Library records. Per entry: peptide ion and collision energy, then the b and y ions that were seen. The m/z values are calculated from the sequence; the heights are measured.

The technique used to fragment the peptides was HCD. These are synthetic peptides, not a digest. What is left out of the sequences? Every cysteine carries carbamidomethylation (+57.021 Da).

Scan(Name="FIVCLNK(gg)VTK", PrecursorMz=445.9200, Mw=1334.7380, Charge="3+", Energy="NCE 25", ions=[(147.113,11.00,"y1"),(248.160,22.00,"y2"),(261.160,32.01,"b2"),(295.187,1.00,"y4++"),(347.229,15.00,"y3"),(352.208,2.00,"y5++"),(360.228,5.00,"b3"),(408.751,2.00,"y6++"),(488.766,38.99,"y7++"),(520.259,8.00,"b4"),(538.300,100.00,"y8++"),(589.367,14.00,"y4"),(594.842,12.00,"y9++"),(633.343,2.00,"b5"),(703.410,23.00,"y5"),(816.494,35.01,"y6"),(976.524,16.00,"y7"),(989.524,1.00,"b7")])

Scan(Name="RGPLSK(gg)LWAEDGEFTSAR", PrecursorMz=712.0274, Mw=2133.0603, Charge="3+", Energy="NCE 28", ions=[(175.119,7.00,"y1"),(214.130,2.00,"b2"),(333.188,7.00,"y3"),(377.222,4.00,"b6++"),(424.267,27.00,"b4"),(433.764,15.00,"b7++"),(434.236,16.00,"y4"),(511.299,14.00,"b5"),(526.804,37.01,"b8++"),(562.322,38.99,"b9++"),(581.304,31.01,"y5"),(626.844,22.00,"b10++"),(634.781,10.00,"y11++"),(684.357,15.00,"b11++"),(691.323,3.00,"y12++"),(710.347,13.00,"y6"),(753.437,25.00,"b6"),(767.368,52.98,"y7"),(777.389,8.00,"b13++"),(866.521,46.00,"b7"),(882.395,75.00,"y8"),(901.447,4.00,"b15++"),(1011.438,93.99,"y9"),(1052.600,9.00,"b8"),(1082.475,100.00,"y10"),(1123.637,6.00,"b9"),(1268.554,35.01,"y11"),(1381.638,6.00,"y12")])

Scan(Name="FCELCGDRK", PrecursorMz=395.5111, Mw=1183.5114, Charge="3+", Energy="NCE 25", ions=[(147.113,2.00,"y1"),(152.111,7.00,"y2++"),(238.135,1.00,"y4++"),(303.214,10.00,"y2"),(308.106,9.00,"b2"),(318.150,10.00,"y5++"),(374.692,10.00,"y6++"),(418.241,3.00,"y3"),(437.149,10.00,"b3"),(439.213,28.00,"y7++"),(475.262,25.00,"y4"),(519.229,100.00,"y8++"),(550.233,3.00,"b4"),(635.293,22.00,"y5"),(748.377,12.00,"y6"),(877.420,1.00,"y7")])

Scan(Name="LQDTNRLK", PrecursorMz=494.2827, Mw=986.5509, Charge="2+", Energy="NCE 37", ions=[(147.113,28.00,"y1"),(242.150,14.00,"b2"),(437.741,13.00,"y7++"),(631.389,33.01,"y5"),(728.369,13.00,"b6"),(746.416,100.00,"y6"),(874.474,31.01,"y7")])

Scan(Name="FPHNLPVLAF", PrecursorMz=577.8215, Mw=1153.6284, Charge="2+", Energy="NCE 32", ions=[(166.086,100.00,"y1"),(237.123,64.01,"y2"),(245.128,3.00,"b2"),(305.161,2.00,"b5++"),(350.207,3.00,"y3"),(353.687,28.00,"b6++"),(382.187,3.00,"b3"),(403.221,15.00,"b7++"),(459.763,7.00,"b8++"),(495.282,2.00,"b9++"),(496.230,10.00,"b4"),(546.329,4.00,"y5"),(609.314,37.01,"b5"),(706.367,6.00,"b6"),(805.436,70.02,"b7"),(918.520,43.99,"b8"),(989.557,17.00,"b9")])

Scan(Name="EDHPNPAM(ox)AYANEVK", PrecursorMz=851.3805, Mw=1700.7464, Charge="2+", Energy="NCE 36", ions=[(147.113,43.99,"y1"),(246.181,32.01,"y2"),(375.224,4.00,"y3"),(382.136,100.00,"b3"),(454.682,18.01,"b8++"),(479.188,6.00,"b4"),(489.267,15.00,"y4"),(490.201,18.99,"b9++"),(555.268,5.00,"y10++"),(560.304,20.00,"y5"),(571.732,4.00,"b10++"),(593.231,30.00,"b5"),(723.367,21.00,"y6"),(761.321,18.01,"b7"),(794.404,13.00,"y7"),(908.357,4.00,"b8"),(941.440,5.00,"y8"),(979.394,27.00,"b9"),(1109.530,20.00,"y10"),(1320.625,13.00,"y12")])

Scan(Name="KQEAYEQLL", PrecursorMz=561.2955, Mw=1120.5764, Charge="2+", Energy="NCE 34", ions=[(132.102,68.02,"y1"),(245.186,62.99,"y2"),(257.161,11.00,"b2"),(310.656,5.00,"b5++"),(373.245,3.00,"y3"),(375.177,32.01,"b6++"),(386.203,18.01,"b3"),(439.206,7.00,"b7++"),(457.241,41.99,"b4"),(495.748,4.00,"b8++"),(620.304,83.01,"b5"),(749.346,68.02,"b6"),(877.405,100.00,"b7"),(990.489,14.00,"b8")])

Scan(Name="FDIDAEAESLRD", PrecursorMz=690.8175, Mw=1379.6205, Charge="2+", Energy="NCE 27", ions=[(263.103,62.99,"b2"),(290.146,10.00,"y2"),(376.187,12.00,"b3"),(403.230,6.00,"y3"),(445.714,2.00,"y8++"),(490.262,24.00,"y4"),(491.214,20.00,"b4"),(559.770,12.00,"y10++"),(562.251,11.00,"b5"),(619.305,30.00,"y5"),(624.299,4.00,"b11++"),(690.342,75.98,"y6"),(762.330,4.00,"b7"),(819.384,58.98,"y7"),(890.421,56.01,"y8"),(1005.448,100.00,"y9"),(1118.532,31.01,"y10"),(1233.559,13.00,"y11")])

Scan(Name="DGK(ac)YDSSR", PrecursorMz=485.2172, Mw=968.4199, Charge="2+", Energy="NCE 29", ions=[(173.056,4.00,"b2"),(175.119,6.00,"y1"),(262.151,4.00,"y2"),(343.161,22.00,"b3"),(349.183,22.00,"y3"),(399.193,17.00,"y6++"),(427.704,4.00,"y7++"),(464.210,46.00,"y4"),(627.273,100.00,"y5"),(797.379,6.00,"y6"),(854.400,15.00,"y7")])

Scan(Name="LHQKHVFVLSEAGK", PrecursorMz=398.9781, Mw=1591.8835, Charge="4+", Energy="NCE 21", ions=[(138.089,2.00,"y3++"),(147.113,6.00,"y1"),(204.134,16.00,"y2"),(246.127,7.00,"y5++"),(251.150,10.00,"b2"),(275.171,38.99,"y3"),(372.219,2.00,"b6++"),(379.209,2.00,"b3"),(397.233,3.00,"b10+++"),(404.214,22.00,"y4"),(445.753,14.00,"b7++"),(491.246,62.99,"y5"),(495.288,100.00,"b8++"),(507.304,2.00,"b4"),(551.830,32.01,"b9++"),(595.346,12.00,"b10++"),(604.330,4.00,"y6"),(659.867,5.00,"b11++"),(743.431,2.00,"b6")])